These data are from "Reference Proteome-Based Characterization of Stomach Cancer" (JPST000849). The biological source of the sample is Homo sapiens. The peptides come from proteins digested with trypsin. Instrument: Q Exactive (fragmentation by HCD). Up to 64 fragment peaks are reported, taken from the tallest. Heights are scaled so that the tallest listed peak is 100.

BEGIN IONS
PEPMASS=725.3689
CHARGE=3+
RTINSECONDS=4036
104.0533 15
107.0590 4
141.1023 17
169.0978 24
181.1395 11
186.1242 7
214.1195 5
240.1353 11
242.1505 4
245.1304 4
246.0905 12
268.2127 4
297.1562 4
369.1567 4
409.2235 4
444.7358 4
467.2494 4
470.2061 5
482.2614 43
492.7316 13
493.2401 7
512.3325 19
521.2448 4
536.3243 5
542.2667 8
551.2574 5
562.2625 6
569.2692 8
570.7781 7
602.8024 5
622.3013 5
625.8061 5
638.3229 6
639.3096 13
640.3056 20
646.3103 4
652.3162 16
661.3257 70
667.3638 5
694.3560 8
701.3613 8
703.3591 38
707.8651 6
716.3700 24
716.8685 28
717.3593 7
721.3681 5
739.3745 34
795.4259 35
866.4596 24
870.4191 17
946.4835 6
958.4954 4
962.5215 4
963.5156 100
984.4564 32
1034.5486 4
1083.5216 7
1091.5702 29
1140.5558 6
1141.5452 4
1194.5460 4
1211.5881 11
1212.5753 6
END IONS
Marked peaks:
- 181.1395: y1+
- 536.3243: y5+
- 667.3638: y6+
- 795.4259: y8+
- 866.4596: y9+
- 963.5156: y10+
- 482.2614: y10++
- 1034.5486: y11+
- 1091.5702: y12+
- 369.1567: b4+
- 470.2061: b5+
- 569.2692: b6+
- 640.3056: b7+
- 739.3745: b8+
- 870.4191: b9+
- 984.4564: b10+
- 492.7316: b10++
- 1083.5216: b11+
- 542.2667: b11++
- 1140.5558: b12+
- 570.7781: b12++
- 1211.5881: b13+
- 946.4835: y10-NH3+
- 551.2574: b6-H2O+
- 622.3013: b7-H2O+
- 721.3681: b8-H2O+
- 562.2625: b12-NH3++
- 1194.5460: b13-NH3+
- 646.3103: b14-NH3++
- 141.1023: internal AP-CO
- 169.0978: internal AP
- 186.1242: internal NV-CO
- 214.1195: internal NV
- 240.1353: internal APA
- 242.1505: internal AAV
- 246.0905: internal MN
- 297.1562: internal GAPA
- 409.2235: internal HTVA
- 104.0533: imm(M)
Sequence: SGSHTVAVMNVGAPAAGMNAAVR(+6)
Assignment confidence: 0.99
Mods: a heavy SILAC label on R23
Calculated mass: 2173.0828 Da
Backbone bonds with an ion: 15 of 22
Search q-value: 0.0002
Taxon: Homo sapiens
Residues the ladder does not order: S1-H4, A16-G17, N19-V22